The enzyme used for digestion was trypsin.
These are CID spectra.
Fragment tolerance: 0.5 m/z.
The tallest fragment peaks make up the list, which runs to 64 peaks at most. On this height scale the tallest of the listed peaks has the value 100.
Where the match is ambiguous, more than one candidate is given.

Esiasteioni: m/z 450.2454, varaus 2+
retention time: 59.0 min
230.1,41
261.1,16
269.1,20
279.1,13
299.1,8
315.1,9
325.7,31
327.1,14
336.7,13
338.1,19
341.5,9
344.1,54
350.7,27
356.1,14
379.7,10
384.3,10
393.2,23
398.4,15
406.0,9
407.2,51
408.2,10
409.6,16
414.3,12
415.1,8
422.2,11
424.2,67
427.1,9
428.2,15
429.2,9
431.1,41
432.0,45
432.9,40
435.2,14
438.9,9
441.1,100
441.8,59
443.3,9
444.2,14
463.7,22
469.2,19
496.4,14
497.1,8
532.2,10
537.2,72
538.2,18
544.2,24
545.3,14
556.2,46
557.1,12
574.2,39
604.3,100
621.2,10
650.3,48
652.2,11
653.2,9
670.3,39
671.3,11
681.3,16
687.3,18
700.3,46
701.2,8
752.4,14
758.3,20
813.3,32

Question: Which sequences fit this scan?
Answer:
1. ELLLSNPN (0.95)

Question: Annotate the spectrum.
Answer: 230.1 [y2], 344.1 [y3], 431.1 [y4], 544.2 [y5], 356.1 [b3], 469.2 [b4], 556.2 [b5], 670.3 [b6], 752.4 [y7-H2O], 338.1 [b3-H2O], 441.1 [precursor-H2O 2+], 557.1 [b5 M+1], 671.3 [b6 M+1]

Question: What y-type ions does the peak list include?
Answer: y2, y3, y4 and y5.

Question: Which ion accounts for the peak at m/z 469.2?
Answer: That peak, m/z 469.2, is b4: the first 4 residues (ELLL), charge 1+.